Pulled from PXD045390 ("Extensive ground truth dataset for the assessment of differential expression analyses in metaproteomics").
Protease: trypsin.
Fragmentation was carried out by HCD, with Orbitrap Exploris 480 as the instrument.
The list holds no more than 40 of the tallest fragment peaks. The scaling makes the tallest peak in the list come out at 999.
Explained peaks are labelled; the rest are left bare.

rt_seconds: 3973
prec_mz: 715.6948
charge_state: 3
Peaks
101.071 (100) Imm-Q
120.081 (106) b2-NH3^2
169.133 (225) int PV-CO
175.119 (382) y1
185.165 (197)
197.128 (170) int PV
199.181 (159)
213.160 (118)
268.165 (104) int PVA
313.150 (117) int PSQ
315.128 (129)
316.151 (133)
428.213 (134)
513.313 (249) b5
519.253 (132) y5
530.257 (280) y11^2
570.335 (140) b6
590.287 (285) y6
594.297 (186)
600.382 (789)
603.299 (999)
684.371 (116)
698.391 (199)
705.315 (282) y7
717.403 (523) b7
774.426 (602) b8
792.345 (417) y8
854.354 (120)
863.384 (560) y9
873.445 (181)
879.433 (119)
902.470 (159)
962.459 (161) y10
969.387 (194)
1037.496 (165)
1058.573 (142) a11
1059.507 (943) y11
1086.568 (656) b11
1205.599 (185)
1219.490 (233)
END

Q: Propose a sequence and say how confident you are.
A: RVSAVGFGPSQPVASN[Deamidated]ASEAGR, 0.99

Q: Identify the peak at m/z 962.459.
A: m/z: 962.459 | Ion: y10 | Description: the last 10 residues (VASNASEAGR), charge 1+

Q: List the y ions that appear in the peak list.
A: y1, y5, y6, y7, y8, y9, y10 and y11.

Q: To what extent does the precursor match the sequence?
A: A theoretical m/z of 715.6943 puts the error at +0.7 ppm.